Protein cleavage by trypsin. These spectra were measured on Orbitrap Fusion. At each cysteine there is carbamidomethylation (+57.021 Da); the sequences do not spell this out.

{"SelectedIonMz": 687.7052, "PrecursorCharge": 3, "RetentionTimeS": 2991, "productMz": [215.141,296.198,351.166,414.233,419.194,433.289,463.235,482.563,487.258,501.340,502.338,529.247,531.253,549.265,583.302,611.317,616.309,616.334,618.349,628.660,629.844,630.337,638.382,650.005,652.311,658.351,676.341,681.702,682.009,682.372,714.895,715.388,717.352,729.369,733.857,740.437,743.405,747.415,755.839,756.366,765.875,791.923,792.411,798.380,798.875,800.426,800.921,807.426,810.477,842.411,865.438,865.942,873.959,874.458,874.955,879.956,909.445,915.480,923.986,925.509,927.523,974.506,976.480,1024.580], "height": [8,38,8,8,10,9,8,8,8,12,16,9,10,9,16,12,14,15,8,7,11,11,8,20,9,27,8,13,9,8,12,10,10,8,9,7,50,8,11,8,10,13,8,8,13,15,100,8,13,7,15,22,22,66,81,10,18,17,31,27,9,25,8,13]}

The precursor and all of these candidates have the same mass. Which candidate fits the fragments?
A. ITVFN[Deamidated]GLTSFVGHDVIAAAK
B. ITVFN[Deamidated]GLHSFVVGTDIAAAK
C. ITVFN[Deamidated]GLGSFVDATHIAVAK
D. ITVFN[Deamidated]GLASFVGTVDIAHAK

C, which is ITVFN[Deamidated]GLGSFVDATHIAVAK. Matching b and y ions: 8 for A, 8 for B, 13 for C and 8 for D.

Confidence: firm
Fragment annotation: 215.141 -> b2, 296.198 -> b3-H2O, 419.194 -> internal-VFN[Deamidated]G, 501.340 -> y5, 583.302 -> y17+++, 629.844 -> y12++, 658.351 -> y13++, 681.702 -> prec-H2O+++, 714.895 -> y14++, 743.405 -> y15++, 791.923 -> y16-H2O++, 792.411 -> y16-NH3++, 800.921 -> y16++, 810.477 -> y8, 865.438 -> y17-H2O++, 865.942 -> y17-NH3++, 874.458 -> y17++, 874.955 -> y17++ 13C, 915.480 -> y18-NH3++, 923.986 -> y18++, 925.509 -> y9, 974.506 -> y19++, 1024.580 -> y10